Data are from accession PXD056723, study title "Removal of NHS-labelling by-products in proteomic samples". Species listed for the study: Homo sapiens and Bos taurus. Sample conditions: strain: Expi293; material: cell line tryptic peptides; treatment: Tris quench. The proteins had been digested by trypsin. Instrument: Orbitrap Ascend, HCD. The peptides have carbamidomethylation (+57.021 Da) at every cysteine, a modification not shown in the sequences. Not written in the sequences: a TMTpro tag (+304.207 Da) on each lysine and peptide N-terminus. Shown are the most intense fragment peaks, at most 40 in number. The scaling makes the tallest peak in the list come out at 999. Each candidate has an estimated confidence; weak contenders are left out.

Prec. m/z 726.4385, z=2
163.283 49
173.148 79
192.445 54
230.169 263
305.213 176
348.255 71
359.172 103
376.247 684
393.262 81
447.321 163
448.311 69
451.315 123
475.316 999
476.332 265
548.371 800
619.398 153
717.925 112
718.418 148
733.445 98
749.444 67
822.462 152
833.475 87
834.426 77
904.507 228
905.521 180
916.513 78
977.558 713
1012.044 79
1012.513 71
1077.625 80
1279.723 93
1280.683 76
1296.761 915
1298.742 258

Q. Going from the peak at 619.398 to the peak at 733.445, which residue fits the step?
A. The separation is 114.047, consistent with asparagine (N) at residue mass 114.043.

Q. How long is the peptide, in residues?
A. Its length is 8 residues.

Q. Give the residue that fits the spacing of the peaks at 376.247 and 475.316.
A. Measured gap 99.069 versus residue mass 99.068: a match to valine (V).

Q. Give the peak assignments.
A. b2 = 475.32, y2 = 548.37, y6 = 977.56, b1 = 376.25, b6 = 904.51, intact tag = 305.21, a2 = 447.32, y3 = 619.40, y1 = 451.32, prec-NH3²⁺ = 717.93, y4 = 733.45, b5 = 833.48, a1 = 348.26

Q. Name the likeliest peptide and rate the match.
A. AVPFNAPK
Est. probability: 0.99
Alternatives: none close